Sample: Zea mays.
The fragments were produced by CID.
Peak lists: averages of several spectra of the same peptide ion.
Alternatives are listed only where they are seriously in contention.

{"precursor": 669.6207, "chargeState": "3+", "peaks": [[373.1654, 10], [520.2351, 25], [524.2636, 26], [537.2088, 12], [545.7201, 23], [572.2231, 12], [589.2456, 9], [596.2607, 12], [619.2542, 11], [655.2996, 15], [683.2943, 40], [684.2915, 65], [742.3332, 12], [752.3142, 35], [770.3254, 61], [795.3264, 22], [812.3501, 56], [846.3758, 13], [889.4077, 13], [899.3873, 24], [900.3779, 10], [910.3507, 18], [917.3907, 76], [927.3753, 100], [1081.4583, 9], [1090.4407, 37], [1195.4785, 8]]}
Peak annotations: 524.26 is y4; 684.29 is y5 +C[Carbamidomethyl]; 812.35 is y6 +Q; 927.38 is y7 +D; 1090.44 is y8 +Y; 545.72 is y8++; 619.25 is y9++ +F; 373.17 is b3 +DKE; 520.24 is b4 +F; 683.29 is b5 +Y; 770.33 is b6 +S; 917.39 is b7 +F; 1195.48 is b9 +YD; 795.33 is y6-NH3; 910.35 is y7-NH3; 537.21 is y8-NH3++; 752.31 is b6-H2O; 899.39 is b7-H2O; 655.30 is a5; 742.33 is a6; 889.41 is a7; 900.38 is b7-H2O M+1
Top hit: DKEFYSFYDQC[Carbamidomethyl]FETK (prob. 99%)
Mods: carbamidomethylation on C11; Elemental formula: C92H123N19O30S; Explained intensity: 93%; Cleavages seen: 9 of 14; Order not fixed by the main ion series: D1-E3, F12-K15